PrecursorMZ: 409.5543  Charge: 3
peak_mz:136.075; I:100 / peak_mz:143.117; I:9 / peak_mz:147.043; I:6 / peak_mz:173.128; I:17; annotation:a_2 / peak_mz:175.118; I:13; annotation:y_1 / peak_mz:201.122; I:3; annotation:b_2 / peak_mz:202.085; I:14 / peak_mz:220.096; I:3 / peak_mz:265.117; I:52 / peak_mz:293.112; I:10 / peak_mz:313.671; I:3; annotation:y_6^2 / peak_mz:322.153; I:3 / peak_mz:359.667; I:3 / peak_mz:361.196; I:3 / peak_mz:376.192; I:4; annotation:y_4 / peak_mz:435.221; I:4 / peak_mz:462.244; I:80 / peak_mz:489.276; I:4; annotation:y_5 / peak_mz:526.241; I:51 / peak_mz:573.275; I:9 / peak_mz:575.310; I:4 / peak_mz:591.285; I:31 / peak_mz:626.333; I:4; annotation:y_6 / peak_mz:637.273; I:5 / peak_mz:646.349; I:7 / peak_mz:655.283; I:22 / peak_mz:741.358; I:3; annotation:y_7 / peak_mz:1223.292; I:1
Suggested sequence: SIATLDHLSGGR (confidence 90%)
Molecular formula: C51H87N17O18
Calculated mass: 1225.6415 Da
Precursor mass error: -0.3 ppm
From protein: Luciferase-like domain-containing protein (MSMEG_5520, A0R3L9)
Residues: 100-111
Species: Mycolicibacterium smegmatis
Residues whose order the peaks leave open: S1-I2, A3-L5, S9-G11

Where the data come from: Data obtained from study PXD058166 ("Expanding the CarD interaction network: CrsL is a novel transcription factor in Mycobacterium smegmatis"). Taxonomy: Mycolicibacterium smegmatis. The sample: material: cells; genotype: CarD-FLAG; treatment: anhydrotetracycline induction; dose: 1 ng/mL anhydrotetracycline; time: exponential phase (6 h); medium: Middlebrook 7H9 with 0.2% glycerol and 0.05% Tween 80; extract: anti-FLAG immunoprecipitation eluate. Proteins were digested with trypsin. The instrument was Orbitrap Fusion Lumos, and the fragmentation method was HCD.